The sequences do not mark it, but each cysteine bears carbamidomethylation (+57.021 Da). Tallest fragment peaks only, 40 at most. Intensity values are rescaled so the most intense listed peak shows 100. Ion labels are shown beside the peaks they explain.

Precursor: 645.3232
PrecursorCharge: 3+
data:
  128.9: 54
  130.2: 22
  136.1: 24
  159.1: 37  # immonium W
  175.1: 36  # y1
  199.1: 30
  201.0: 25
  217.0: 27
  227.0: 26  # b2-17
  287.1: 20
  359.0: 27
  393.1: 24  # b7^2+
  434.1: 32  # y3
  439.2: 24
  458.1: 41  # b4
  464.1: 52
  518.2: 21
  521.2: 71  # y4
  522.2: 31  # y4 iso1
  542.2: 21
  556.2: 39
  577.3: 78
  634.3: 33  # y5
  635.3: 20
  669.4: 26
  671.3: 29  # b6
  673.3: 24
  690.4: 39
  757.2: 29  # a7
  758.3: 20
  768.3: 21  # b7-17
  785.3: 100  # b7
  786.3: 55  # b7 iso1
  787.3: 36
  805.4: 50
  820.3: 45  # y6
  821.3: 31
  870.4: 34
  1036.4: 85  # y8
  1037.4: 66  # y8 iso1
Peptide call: SRVDVNNISEWISMQR (high)
Molecular formula: C81H132N26O27S; Calculated mass: 1932.9476 Da; Precursor error: +0.1 ppm; Matched intensity: 51%; Cleavages seen: 9 of 15; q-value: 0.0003; Organism: Trichodesmium erythraeum; Measured neutral mass: 1932.948 Da; Order not fixed by the main ion series: S1-D4, V5-N6, S9-E10, M14-Q15

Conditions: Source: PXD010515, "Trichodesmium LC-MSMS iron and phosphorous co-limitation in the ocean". Sample origin: Trichodesmium erythraeum IMS101. Sample details: strain: IMS101. Cleavage enzyme: trypsin. Spectra from Orbitrap Fusion. MS2 resolution: low (0.5 m/z tolerance).